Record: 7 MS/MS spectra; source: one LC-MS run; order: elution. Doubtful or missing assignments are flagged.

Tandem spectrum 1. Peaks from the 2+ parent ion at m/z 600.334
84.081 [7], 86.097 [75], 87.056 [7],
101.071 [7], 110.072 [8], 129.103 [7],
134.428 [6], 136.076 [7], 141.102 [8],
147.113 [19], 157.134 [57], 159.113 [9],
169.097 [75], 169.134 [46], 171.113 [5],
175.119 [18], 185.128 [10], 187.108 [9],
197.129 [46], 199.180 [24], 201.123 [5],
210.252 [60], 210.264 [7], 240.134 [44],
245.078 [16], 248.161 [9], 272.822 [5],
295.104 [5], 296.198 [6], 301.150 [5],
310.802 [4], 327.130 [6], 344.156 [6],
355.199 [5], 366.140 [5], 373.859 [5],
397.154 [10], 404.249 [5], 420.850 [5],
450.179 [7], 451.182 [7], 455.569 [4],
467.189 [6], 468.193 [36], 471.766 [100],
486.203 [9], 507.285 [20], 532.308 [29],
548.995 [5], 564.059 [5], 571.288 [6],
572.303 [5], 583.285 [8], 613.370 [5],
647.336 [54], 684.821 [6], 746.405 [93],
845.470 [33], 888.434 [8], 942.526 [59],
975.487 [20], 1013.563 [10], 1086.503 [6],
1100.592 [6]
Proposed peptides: {"VSAPVVN(deam)QSGIK": "firm, 99%"}
Share of listed intensity explained: 64% | Measured neutral mass: 1198.653 Da | Residues the ladder does not order: S9-I11
What each peak is:
147.113	y1
404.249	y4
532.308	y5
647.336	y6
746.405	y7
845.470	y8
942.526	y9
471.766	y9^2
1013.563	y10
507.285	y10^2
1100.592	y11
187.108	b2
355.199	b4
129.103	y1-H2O
169.097	b2-H2O
240.134	b3-H2O
159.113	a2
169.134	PV-CO internal
171.113	GI internal
197.129	PV internal
296.198	PVV internal
84.081	immonium K-NH3
86.097	immonium L/I
101.071	immonium Q

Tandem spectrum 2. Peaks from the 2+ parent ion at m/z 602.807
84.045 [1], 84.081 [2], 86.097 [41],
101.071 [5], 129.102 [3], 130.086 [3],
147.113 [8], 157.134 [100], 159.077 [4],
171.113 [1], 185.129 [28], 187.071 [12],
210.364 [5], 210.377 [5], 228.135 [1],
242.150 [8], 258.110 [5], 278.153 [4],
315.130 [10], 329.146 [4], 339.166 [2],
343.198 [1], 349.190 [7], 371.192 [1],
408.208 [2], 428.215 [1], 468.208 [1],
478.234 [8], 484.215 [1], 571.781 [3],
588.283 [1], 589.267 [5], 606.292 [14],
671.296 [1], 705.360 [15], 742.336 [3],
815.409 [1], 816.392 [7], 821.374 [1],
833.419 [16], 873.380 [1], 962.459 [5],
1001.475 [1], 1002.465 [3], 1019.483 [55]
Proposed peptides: {"AIGEQVQEAMK picked at isotope +1": "firm, 99%"}
Share of listed intensity explained: 94% | Measured neutral mass: 1203.599 Da (M+1 peak) | Residues the ladder does not order: A1-I2
What each peak is:
147.113	y1
278.153	y2
349.190	y3
478.234	y4
606.292	y5
705.360	y6
833.419	y7
962.459	y8
1019.483	y9
185.129	b2
242.150	b3
371.192	b4
129.102	y1-H2O
130.086	y1-NH3
588.283	y5-H2O
589.267	y5-NH3
815.409	y7-H2O
816.392	y7-NH3
408.208	y7-H2O^2
1001.475	y9-H2O
1002.465	y9-NH3
157.134	a2
343.198	a4
159.077	GE-CO internal
171.113	IG internal
187.071	GE internal
228.135	QV internal
258.110	EQ internal
315.130	GEQ internal
329.146	QEA internal
428.215	IGEQ internal
84.045	immonium E-H2O
84.081	immonium K-NH3
86.097	immonium L/I
101.071	immonium Q

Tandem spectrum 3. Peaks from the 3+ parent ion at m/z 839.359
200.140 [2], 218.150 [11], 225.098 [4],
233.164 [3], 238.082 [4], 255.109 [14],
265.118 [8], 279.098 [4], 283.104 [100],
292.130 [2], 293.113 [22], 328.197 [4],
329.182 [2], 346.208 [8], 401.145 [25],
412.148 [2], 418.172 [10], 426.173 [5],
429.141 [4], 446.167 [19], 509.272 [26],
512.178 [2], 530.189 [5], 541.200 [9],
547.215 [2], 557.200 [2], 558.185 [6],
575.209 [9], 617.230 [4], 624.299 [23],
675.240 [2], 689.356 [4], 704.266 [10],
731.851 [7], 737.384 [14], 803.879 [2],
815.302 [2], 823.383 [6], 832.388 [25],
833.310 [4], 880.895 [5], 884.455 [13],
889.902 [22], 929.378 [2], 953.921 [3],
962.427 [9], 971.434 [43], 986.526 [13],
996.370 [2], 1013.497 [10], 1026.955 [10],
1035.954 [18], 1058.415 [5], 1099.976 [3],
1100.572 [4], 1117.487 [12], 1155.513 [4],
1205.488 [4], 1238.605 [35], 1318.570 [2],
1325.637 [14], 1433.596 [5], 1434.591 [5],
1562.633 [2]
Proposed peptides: {"N(-nh3)GQYEYDGGSHSPQEFIDYQAK": "tentative, 60%", "NGQ(-nh3)YEYDGGSHSPQEFIDYQAK": "speculative, 15%", "another sequence or form": "speculative, 25%"}
Measured neutral mass: 2515.055 Da
What each peak is for the leading candidate:
218.150	y2
346.208	y3
509.272	y4
624.299	y5
737.384	y6
884.455	y7
1013.497	y8
1238.605	y10
1325.637	y11
731.851	y12^2
803.879	y14^2
832.388	y15^2
889.902	y16^2
971.434	y17^2
1035.954	y18^2
1117.487	y19^2
283.104	b3
446.167	b4
575.209	b5
200.140	y2-H2O
328.197	y3-H2O
329.182	y3-NH3
823.383	y15-H2O^2
880.895	y16-H2O^2
962.427	y17-H2O^2
1026.955	y18-H2O^2
429.141	b4-NH3
557.200	b5-H2O
558.185	b5-NH3
255.109	a3
418.172	a4
547.215	a5
225.098	SH internal
265.118	YE-CO internal
279.098	YD internal
292.130	QY internal
293.113	YE internal

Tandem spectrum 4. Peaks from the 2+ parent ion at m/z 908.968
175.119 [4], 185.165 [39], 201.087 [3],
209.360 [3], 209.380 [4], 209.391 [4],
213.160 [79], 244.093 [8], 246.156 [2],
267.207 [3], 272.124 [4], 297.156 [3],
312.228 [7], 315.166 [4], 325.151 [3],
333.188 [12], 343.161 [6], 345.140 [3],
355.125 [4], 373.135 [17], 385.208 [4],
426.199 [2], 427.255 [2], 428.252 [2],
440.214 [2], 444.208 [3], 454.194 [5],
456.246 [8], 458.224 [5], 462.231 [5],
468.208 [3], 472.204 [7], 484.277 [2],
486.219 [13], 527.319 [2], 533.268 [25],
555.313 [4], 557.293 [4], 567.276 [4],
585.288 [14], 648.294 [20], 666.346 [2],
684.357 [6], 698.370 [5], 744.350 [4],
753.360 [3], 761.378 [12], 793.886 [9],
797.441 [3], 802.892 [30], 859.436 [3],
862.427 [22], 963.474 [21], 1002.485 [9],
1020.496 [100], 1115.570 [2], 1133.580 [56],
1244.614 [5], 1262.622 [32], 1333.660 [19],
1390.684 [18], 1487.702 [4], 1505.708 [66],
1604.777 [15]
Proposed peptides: {"VLVN(deam)GAELGTTIDAESAR": "firm, 99%"}
Share of listed intensity explained: 86% | Measured neutral mass: 1815.921 Da | Residues the ladder does not order: none
What each peak is:
175.119	y1
246.156	y2
333.188	y3
462.231	y4
533.268	y5
648.294	y6
761.378	y7
862.427	y8
963.474	y9
1020.496	y10
1133.580	y11
1262.622	y12
1333.660	y13
1390.684	y14
1505.708	y15
753.360	y15^2
1604.777	y16
802.892	y16^2
859.436	y17^2
213.160	b2
312.228	b3
427.255	b4
484.277	b5
555.313	b6
684.357	b7
797.441	b8
744.350	y7-NH3
1002.485	y10-H2O
1115.570	y11-H2O
1244.614	y12-H2O
1487.702	y15-H2O
793.886	y16-H2O^2
666.346	b7-H2O
185.165	a2
527.319	a6
201.087	AE internal
244.093	N(deam)GA internal
272.124	VN(deam)G internal
343.161	VN(deam)GA internal
373.135	N(deam)GAE internal
385.208	LVN(deam)G internal

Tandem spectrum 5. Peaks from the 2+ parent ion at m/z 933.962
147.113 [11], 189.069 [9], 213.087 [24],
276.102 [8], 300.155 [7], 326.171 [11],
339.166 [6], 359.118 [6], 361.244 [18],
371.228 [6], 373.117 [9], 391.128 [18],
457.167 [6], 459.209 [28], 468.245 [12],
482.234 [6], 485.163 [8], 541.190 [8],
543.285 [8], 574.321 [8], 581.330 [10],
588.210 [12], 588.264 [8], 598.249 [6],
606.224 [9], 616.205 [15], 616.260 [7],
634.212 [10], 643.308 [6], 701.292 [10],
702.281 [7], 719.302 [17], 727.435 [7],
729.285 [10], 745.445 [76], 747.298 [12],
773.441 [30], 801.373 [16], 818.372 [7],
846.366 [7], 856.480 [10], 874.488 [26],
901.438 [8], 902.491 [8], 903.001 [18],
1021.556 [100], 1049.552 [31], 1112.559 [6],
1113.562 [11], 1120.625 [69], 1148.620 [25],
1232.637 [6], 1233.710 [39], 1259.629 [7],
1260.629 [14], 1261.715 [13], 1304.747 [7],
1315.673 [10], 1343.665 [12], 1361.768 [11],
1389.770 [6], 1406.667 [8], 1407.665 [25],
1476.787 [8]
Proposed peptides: {"MGSDS(fo)GALVFEPSTVTIK": "good, 90%"}
Share of listed intensity explained: 52% | Measured neutral mass: 1865.909 Da | Residues the ladder does not order: M1-G2, P12-V15, T16-I17
What each peak is:
147.113	y1
361.244	y3
745.445	y7
874.488	y8
1021.556	y9
1120.625	y10
1233.710	y11
1304.747	y12
1361.768	y13
1476.787	y14
189.069	b2
276.102	b3
391.128	b4
634.212	b7
747.298	b8
846.366	b9
727.435	y7-H2O
856.480	y8-H2O
373.117	b4-H2O
616.205	b7-H2O
729.285	b8-H2O
719.302	a8
818.372	a9
359.118	DS(fo)GA internal

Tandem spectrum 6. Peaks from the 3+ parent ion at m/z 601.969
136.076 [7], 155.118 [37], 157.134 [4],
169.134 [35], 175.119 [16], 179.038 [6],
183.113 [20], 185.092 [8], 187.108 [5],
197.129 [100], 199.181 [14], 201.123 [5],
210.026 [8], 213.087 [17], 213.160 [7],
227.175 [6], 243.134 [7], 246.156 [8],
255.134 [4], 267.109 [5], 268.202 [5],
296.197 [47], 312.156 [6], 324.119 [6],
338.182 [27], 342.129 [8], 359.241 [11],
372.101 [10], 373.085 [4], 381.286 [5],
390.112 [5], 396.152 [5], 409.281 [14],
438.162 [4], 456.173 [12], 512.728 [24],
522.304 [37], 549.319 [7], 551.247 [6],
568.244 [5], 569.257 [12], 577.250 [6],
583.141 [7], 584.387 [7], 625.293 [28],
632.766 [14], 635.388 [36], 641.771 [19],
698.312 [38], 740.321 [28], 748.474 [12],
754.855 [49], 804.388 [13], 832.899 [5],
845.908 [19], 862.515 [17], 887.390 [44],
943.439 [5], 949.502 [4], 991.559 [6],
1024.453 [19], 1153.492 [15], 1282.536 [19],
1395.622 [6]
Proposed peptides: {"(+26)-IGVLIEEHFDGTEYR": "fair, 75%", "another sequence or form": "speculative, 25%"}
Measured neutral mass: 1802.885 Da
What each peak is:
175.119	y1
338.182	y2
625.293	y5
740.321	y6
887.390	y7
1024.453	y8
512.728	y8^2
1153.492	y9
577.250	y9^2
1282.536	y10
641.771	y10^2
1395.622	y11
698.312	y11^2
754.855	y12^2
804.388	y13^2
832.899	y14^2
197.129	b2
296.197	b3
409.281	b4
551.247	y4-NH3
568.244	y9-H2O^2
632.766	y10-H2O^2
169.134	a2
268.202	a3
381.286	a4
199.181	LI-CO internal
213.160	VL internal
227.175	LI internal
243.134	IE internal
267.109	EH internal
396.152	EEH internal
136.076	immonium Y

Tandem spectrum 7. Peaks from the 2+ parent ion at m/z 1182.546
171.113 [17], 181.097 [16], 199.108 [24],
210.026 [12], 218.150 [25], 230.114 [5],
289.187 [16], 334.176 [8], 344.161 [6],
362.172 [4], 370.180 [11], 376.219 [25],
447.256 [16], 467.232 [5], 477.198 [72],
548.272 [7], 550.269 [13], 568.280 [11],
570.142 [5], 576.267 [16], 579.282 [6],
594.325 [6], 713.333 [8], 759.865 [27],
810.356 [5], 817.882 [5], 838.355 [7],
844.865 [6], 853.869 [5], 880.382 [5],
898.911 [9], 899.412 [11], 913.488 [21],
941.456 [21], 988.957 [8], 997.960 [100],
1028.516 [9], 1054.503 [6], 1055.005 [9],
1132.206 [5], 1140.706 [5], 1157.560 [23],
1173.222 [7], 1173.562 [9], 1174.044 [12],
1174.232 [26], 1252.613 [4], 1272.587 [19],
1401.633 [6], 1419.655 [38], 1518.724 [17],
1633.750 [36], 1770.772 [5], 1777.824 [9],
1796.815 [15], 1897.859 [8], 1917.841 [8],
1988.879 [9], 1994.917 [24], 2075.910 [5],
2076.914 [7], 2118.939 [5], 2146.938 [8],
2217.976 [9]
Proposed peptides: {"C(pyrocam)LLPTYDVFDEDRYFASAAK": "fair, 75%", "another sequence or form": "speculative, 25%"}
Measured neutral mass: 2363.077 Da
What each peak is:
218.150	y2
289.187	y3
376.219	y4
447.256	y5
594.325	y6
913.488	y8
1028.516	y9
1157.560	y10
579.282	y10^2
1272.587	y11
1419.655	y12
1518.724	y13
759.865	y13^2
1633.750	y14
1796.815	y15
898.911	y15^2
1897.859	y16
1994.917	y17
997.960	y17^2
1054.503	y18^2
370.180	b3
467.232	b4
568.280	b5
1770.772	b14
1917.841	b15
1988.879	b16
2075.910	b17
2146.938	b18
2217.976	b19
1401.633	y12-H2O
988.957	y17-H2O^2
550.269	b5-H2O
713.333	b6-H2O
2118.939	a18
1174.044	p-NH3^2
171.113	PT-CO internal
181.097	PT-H2O internal
199.108	PT internal
230.114	ASA internal
344.161	PTY-H2O internal
362.172	PTY internal
477.198	PTYD internal
576.267	PTYDV internal
899.412	y15^2 isotope
1055.005	y18^2 isotope
2076.914	b17 isotope

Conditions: Origin (species): Synechocystis sp. PCC 6803 substr. GT-I. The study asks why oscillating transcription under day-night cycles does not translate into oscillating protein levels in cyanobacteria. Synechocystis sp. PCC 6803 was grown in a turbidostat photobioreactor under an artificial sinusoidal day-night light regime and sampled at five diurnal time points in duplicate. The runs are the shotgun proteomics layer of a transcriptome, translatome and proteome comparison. Recorded for this sample: strain: PCC 6803 substrain GT-I; material: cells; medium: BG-11; setting: turbidostat photobioreactor, artificial day-night light regime, 7% CO2. The digesting enzyme was trypsin. Recorded with HCD fragmentation (instrument: Q Exactive HF).